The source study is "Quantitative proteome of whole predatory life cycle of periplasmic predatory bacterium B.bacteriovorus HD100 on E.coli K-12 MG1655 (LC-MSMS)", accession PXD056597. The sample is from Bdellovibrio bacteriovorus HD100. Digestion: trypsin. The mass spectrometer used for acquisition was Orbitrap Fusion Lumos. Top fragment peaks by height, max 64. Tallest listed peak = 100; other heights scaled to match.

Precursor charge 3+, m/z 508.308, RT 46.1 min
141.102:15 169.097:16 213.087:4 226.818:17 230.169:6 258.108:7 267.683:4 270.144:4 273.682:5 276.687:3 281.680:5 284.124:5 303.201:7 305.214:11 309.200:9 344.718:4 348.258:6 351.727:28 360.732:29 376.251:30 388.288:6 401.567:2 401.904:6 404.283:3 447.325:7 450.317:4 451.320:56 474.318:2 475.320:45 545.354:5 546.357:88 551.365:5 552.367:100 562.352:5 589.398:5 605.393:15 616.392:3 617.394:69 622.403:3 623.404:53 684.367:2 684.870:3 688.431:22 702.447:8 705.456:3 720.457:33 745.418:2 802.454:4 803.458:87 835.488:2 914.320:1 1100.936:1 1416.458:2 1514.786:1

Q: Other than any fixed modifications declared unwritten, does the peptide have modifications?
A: Yes. Modification list: a TMTpro tag on the N-terminus and a TMTpro tag on K10.

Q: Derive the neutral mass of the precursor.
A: Mass (neutral) 1521.902 Da, computed as (m/z − 1.00728) × 3.

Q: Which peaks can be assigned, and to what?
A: 451.320: y(1) +K[+304.2071], 552.367: y(2) +T, 276.687: y(2)(2+), 623.404: y(3) +A, 720.457: y(4) +P, 360.732: y(4)(2+), 835.488: y(5) +D, 376.251: b(1) +[+304.2071]-A, 475.320: b(2) +V, 546.357: b(3) +A, 617.394: b(4) +A, 688.431: b(5) +A, 803.458: b(6) +D, 267.683: y(2)-H2O(2+), 605.393: y(3)-H2O, 303.201: y(3)-H2O(2+), 702.447: y(4)-H2O, 351.727: y(4)-H2O(2+), 348.258: a(1), 447.325: a(2), 589.398: a(4), 141.102: int PA-CO, 169.097: int PA, 213.087: int DP, 258.108: int AAD, 270.144: int PAT, 284.124: int ADP, 305.214: cleaved tag

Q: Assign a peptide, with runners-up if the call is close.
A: [+304.2071]-AVAAADPATK[+304.2071] (confidence 99%)

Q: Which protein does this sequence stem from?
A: Adventurous gliding motility protein R (B9G79_14325, A0A1Z3NDL7), residues 140 to 149; number of other genes with the same peptide: 2.

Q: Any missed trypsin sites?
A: No missed cleavages.